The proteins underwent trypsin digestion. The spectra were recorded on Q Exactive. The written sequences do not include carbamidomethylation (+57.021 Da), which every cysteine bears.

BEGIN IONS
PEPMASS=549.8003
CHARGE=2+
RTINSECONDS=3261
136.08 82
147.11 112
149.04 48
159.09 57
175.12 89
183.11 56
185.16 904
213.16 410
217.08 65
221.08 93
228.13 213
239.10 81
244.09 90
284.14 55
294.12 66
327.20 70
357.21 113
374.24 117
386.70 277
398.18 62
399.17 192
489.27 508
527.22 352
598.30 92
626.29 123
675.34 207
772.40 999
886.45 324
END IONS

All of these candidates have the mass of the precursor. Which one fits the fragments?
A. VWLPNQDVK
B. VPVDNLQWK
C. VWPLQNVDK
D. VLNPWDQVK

D, that is, VLNPWDQVK. Matched b and y ions: 2 for A, 1 for B, 1 for C and 9 for D.

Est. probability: 99%
Labelled peaks:
- 772.40: y6
- 185.16: a2
- 489.27: y4
- 213.16: b2
- 527.22: internal PWDQ
- 886.45: y7
- 386.70: y6(2+)
- 228.13: internal LN
- 675.34: y5
- 399.17: internal PWD
- 626.29: internal PWDQV
- 374.24: y3
- 357.21: y3-NH3
- 147.11: y1
- 244.09: internal DQ
- 327.20: b3
- 398.18: internal NPW
- 159.09: imm(W)
- 284.14: internal PW